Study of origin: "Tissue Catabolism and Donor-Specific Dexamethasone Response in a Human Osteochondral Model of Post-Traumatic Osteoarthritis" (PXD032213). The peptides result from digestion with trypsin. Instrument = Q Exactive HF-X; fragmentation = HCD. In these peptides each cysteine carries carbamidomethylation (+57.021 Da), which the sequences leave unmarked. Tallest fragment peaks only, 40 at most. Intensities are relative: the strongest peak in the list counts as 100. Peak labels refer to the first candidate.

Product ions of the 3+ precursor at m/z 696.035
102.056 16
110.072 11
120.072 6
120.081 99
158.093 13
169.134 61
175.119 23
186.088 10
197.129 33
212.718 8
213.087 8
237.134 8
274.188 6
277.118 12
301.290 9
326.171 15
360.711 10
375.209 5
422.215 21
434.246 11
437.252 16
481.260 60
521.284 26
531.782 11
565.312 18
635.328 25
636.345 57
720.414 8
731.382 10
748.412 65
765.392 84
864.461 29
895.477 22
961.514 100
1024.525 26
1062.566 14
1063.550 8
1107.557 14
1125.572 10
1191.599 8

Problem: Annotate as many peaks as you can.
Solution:
y1 +R 175.119
y2 +V 274.188
y3 +Y 437.252
y4 +Q 565.312
y5 +A 636.345
y6 +E 765.392
y7 +V 864.461
y8 +P 961.514
y8++ 481.260
y9 +T 1062.566
y9++ 531.782
y10 +E 1191.599
b2 +NA 186.088
b4 +VH 422.215
b5 +V 521.284
b6 +N 635.328
b7 +L 748.412
b8 +F 895.477
b9 +E 1024.525
b10 +T 1125.572
b7-NH3 731.382
b10-H2O 1107.557
a2 158.093
a7 720.414
int(PV-CO) 169.134
int(PV) 197.129
int(VH) 237.134
int(FE) 277.118
int(PVE) 326.171
imm E 102.056
imm H 110.072
imm F 120.081

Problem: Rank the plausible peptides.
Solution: NAVHVNLFETPVEAQYVR
Match probability: 99%
Close rivals: nothing close

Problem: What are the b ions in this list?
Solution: b2, b4, b5, b6, b7, b8, b9 and b10.

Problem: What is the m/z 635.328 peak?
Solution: The peak at m/z 635.328 is assigned to b6, which represents the first 6 residues (NAVHVN), charge 1+.

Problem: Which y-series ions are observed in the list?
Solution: y1, y2, y3, y4, y5, y6, y7, y8, y9 and y10.

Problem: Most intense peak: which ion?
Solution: Peak at m/z 961.514, assigned y8: the last 8 residues (PVEAQYVR), charge 1+.